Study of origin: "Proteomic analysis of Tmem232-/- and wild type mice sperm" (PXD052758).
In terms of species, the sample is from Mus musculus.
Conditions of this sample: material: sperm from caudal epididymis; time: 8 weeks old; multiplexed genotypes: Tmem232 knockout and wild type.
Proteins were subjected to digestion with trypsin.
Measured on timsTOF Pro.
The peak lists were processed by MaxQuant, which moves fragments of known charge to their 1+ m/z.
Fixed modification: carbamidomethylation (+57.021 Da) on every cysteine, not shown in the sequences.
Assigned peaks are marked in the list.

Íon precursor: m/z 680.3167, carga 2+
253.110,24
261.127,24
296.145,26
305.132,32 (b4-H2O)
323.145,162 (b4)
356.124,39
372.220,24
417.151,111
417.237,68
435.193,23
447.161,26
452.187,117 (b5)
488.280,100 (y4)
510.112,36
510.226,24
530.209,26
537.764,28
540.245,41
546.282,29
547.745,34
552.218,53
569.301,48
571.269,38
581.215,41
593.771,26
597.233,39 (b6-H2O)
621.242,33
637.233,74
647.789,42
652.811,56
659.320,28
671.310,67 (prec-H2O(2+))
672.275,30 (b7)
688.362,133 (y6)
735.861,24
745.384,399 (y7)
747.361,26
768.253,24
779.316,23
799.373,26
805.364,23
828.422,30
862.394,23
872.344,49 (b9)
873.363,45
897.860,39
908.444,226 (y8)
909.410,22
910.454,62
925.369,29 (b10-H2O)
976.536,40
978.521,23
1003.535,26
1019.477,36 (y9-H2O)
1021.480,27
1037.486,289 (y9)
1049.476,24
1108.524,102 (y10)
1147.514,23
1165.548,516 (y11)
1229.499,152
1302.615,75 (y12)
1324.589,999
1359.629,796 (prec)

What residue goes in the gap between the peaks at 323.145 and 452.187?
With a residue mass of 129.043, glutamate (E) matches the gap of 129.042.

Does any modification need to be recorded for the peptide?
None.

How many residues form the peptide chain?
It contains 13 residues.

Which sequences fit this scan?
GHGAEYGAEALER
Conf.: 99%

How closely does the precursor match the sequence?
-1.9 ppm, based on a calculated m/z of 680.3180.

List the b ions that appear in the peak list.
b4, b5, b7 and b9.

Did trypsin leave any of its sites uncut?
There are none.